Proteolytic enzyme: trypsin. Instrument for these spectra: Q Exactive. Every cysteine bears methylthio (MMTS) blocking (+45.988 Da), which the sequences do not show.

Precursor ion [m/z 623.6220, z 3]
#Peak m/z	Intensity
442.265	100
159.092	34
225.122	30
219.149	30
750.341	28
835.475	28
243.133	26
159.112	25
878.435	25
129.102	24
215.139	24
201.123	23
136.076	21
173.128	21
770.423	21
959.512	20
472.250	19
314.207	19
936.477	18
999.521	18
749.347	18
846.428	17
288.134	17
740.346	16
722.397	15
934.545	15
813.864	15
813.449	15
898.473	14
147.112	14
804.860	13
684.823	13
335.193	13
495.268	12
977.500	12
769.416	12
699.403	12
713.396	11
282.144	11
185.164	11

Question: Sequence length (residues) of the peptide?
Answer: 15 residues.

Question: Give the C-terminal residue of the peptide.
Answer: Lysine, written K.

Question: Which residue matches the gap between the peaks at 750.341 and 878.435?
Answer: The two peaks differ by 128.094; this matches lysine (K), residue mass 128.095.

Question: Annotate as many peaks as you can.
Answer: y1-H2O (129.102), immonium Y (136.076), y1 (147.112), y3-H2O++ (159.092), a2 (215.139), b2-H2O (225.122), b2 (243.133), y3 (335.193), y4 (472.250), y11++ (684.823), y12-H2O++ (740.346), y12++ (749.347), y6 (750.341), y13-H2O++ (804.860), y13++ (813.864), y7 (878.435), y8 (977.500)

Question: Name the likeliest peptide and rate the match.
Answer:
1. [Acetyl]-SLEEFDEVKYDHSTK (99%)
Probably mixed in: VFWNTGVPPTK [z=2] - y4 (442.265), y7 (699.403), y8 (813.449), y9 (999.521)